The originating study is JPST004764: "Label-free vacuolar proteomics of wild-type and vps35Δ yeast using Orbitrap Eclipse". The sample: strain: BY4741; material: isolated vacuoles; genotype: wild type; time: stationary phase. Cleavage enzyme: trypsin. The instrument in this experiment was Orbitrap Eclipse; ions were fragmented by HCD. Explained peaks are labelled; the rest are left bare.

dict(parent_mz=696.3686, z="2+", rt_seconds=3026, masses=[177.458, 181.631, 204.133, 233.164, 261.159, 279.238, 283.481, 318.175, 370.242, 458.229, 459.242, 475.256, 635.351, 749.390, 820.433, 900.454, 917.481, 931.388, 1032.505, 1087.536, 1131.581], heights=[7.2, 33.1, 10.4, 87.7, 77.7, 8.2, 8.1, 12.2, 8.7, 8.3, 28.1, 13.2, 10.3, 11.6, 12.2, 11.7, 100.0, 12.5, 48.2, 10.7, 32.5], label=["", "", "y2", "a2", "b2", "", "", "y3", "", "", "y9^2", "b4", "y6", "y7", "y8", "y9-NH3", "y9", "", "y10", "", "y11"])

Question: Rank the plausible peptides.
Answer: FLVDPANGFINGK
Estimated confidence: 0.99
Alternatives: nothing close

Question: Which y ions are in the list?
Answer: y2, y3, y6, y7, y8, y9, y10 and y11.

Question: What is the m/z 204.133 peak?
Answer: It is y2 at m/z 204.133: the last 2 residues (GK), charge 1+.

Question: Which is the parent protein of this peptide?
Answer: Glucoamylase, intracellular sporulation-specific (SGA1, P08019), residues 311 to 323.

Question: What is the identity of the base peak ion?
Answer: m/z 917.481: y9, the last 9 residues (PANGFINGK), charge 1+.